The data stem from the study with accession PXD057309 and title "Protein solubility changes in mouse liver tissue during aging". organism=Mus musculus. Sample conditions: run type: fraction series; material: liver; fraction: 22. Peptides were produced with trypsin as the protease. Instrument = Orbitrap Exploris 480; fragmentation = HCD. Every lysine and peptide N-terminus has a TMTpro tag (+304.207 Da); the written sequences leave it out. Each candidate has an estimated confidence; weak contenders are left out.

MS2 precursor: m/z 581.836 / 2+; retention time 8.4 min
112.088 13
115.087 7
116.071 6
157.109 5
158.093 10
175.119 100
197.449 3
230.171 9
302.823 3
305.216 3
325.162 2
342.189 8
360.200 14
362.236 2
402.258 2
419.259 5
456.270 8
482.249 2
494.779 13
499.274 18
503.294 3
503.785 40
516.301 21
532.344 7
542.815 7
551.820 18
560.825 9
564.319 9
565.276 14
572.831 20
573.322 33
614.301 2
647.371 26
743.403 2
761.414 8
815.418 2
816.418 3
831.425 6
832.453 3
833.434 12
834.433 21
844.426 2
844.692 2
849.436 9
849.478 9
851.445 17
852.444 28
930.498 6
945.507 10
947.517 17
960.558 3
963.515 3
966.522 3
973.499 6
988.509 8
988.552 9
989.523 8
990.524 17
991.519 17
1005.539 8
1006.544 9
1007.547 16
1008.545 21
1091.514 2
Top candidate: GGLDNARR
Confidence: 99%
Competing matches: none
Matched intensity: 43%
Backbone bonds with an ion: 7 of 7
Stretches of unproven order: none
Peak annotations: y_1 (175.12); prec-NH3²⁺ (573.32); b_4 (647.37); y_4 (516.30); prec-H2O²⁺ (572.83); y_4-NH3 (499.27); imm(R-NH3) (112.09); b_7²⁺ (494.78); y_1-NH3 (158.09); b_7 (988.55); b_5 (761.41); int. NAR (342.19); b_3 (532.34); b_2 (419.26); y_1-H2O (157.11); whole tag (305.22); a_7 (960.56); b_6 (832.45); y_5-NH3 (614.30); b_1 (362.24); y_3 (402.26); b_5-H2O (743.40); b_6-NH3 (815.42)